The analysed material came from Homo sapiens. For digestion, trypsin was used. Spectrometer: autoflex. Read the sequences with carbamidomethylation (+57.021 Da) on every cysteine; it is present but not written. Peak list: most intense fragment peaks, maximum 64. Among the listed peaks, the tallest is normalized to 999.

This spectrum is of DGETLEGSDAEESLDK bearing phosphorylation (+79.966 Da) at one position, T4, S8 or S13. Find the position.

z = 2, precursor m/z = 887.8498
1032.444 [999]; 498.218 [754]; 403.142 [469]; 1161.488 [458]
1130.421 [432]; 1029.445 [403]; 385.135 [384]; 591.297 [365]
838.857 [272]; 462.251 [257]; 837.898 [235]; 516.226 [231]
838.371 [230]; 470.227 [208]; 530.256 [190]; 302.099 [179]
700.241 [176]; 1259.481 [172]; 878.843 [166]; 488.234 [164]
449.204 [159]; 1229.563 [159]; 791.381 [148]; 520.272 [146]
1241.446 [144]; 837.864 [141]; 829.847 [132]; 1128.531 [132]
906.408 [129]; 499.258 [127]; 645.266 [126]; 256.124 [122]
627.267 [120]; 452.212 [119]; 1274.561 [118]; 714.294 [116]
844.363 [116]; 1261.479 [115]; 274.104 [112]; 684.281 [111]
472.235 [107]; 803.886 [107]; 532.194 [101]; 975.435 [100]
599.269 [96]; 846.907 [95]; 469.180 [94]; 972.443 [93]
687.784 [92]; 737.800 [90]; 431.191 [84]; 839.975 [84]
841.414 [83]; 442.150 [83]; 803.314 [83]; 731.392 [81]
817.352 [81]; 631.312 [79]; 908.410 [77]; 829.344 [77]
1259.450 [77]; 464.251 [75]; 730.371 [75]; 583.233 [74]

The location is S8: DGETLEGS[+79.9663]DAEESLDK. The ions b4 at 403.142, b5 at 516.226 and y10 at 1130.421 fit S8 and not T4. Compatible with y4 at 462.251, y5 at 591.297 and y7 at 791.381: S8. Not compatible: S13.

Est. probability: 0.99
Peaks accounted for: 274.104 [a3]; 302.099 [b3]; 385.135 [b4-H2O]; 403.142 [b4]; 462.251 [y4]; 488.234 [a5]; 498.218 [b5-H2O]; 516.226 [b5]; 591.297 [y5]; 627.267 [b6-H2O]; 645.266 [b6]; 684.281 [b7-H2O]; 791.381 [y7]; 838.857 [parent-H3PO4²⁺]; 878.843 [parent-H2O²⁺]; 906.408 [y8]; 975.435 [y9-H3PO4]; 1032.444 [y10-H3PO4]; 1130.421 [y10]; 1161.488 [y11-H3PO4]; 1241.446 [y11-H2O]; 1259.481 [y11]; 1274.561 [y12-H3PO4]